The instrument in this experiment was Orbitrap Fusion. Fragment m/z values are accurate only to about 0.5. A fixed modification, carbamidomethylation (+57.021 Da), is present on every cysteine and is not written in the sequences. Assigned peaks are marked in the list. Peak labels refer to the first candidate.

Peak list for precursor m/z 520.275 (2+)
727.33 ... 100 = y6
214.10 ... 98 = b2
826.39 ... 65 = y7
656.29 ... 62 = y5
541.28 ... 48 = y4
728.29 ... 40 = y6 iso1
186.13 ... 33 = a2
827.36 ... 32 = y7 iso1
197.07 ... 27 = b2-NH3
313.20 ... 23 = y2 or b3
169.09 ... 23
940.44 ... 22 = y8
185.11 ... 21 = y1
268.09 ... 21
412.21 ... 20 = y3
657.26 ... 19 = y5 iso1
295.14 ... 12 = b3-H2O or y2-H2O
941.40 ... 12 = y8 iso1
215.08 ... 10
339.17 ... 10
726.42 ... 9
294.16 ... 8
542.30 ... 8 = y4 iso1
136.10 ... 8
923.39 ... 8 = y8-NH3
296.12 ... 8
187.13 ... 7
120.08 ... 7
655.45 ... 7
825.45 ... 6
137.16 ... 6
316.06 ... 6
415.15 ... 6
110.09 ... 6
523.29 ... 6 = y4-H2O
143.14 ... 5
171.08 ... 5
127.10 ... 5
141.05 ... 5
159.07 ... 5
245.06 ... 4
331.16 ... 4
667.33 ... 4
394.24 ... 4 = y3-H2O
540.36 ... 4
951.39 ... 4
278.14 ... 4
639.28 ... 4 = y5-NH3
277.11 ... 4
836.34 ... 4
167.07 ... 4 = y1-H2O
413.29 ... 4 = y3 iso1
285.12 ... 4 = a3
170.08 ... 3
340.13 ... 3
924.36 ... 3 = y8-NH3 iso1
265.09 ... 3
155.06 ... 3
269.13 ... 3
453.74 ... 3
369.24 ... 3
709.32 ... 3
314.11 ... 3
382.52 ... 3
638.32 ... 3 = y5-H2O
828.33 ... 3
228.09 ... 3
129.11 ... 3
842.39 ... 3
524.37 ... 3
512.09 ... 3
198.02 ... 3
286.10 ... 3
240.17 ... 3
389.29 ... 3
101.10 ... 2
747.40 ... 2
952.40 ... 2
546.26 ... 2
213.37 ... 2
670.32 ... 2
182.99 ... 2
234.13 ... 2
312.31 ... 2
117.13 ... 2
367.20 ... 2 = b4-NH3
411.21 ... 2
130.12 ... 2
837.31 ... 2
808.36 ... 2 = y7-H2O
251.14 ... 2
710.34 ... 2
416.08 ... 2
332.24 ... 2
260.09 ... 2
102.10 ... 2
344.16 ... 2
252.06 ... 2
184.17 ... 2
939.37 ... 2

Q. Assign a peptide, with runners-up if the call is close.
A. VNVADEVQR[Label:13C(6)15N(4)]
Match probability: 99%

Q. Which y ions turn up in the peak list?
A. y1, y3, y4, y5, y6, y7 and y8.